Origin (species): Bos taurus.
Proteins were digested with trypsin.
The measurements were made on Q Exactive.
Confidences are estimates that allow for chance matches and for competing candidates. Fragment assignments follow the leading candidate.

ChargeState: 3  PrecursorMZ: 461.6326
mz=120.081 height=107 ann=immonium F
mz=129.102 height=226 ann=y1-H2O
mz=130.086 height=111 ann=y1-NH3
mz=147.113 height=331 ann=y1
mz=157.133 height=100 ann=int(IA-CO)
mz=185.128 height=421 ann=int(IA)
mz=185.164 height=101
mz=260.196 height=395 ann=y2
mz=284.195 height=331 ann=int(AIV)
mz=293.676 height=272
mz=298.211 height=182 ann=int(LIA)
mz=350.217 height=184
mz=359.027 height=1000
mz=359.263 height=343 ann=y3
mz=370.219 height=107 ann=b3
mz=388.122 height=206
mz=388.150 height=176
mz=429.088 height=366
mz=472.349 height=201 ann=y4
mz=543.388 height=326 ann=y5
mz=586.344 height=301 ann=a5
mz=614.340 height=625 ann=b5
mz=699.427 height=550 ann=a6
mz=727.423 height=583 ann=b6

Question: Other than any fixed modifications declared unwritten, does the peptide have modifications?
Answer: None.

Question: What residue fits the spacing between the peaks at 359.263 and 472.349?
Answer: The difference is 113.086, which corresponds to leucine or isoleucine (L/I), residue mass 113.084.

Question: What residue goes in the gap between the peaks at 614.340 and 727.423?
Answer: The residue matching the gap of 113.083 is leucine or isoleucine (L/I), residue mass 113.084.

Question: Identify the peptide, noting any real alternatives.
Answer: VNRPFLIAIVLK (0.99)

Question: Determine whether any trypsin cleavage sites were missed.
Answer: None present.